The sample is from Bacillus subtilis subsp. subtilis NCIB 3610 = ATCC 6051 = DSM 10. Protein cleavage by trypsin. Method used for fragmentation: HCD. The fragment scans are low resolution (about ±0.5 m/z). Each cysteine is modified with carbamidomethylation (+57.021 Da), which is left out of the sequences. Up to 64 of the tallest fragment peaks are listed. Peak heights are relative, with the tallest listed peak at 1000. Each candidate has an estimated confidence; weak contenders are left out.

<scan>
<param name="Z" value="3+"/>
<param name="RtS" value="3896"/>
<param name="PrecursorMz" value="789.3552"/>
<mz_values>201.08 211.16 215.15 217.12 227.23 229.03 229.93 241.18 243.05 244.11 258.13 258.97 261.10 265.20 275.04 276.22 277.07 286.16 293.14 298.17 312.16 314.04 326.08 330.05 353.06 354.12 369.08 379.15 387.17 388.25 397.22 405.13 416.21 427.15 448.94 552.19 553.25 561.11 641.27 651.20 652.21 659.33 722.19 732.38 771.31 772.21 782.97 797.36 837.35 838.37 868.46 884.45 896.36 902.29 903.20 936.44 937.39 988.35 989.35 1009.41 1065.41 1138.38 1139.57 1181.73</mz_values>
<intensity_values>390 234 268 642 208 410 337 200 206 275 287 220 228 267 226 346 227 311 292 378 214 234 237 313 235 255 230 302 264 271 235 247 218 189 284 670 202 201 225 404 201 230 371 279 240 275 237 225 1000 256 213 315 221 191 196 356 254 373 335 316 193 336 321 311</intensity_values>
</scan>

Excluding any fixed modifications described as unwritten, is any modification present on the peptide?
Nope.

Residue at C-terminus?
Residue: lysine (K).

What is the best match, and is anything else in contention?
NDDWDHLLEYEVDAVFEEK
Certainty: 99%

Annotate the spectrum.
* 276.22 = y2
* 326.08 = y5²⁺
* 387.17 = y3-H2O
* 405.13 = y3
* 552.19 = y4
* 553.25 = y4+i
* 651.20 = y5 or b10²⁺
* 722.19 = y6
* 837.35 = y7
* 838.37 = y7+i
* 896.36 = b7
* 936.44 = y8
* 937.39 = y8+i
* 1009.41 = b8
* 1065.41 = y9
* 1138.38 = b9

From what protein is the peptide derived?
Septum site-determining protein DivIVA (divIVA, P71021), residues 145 to 163.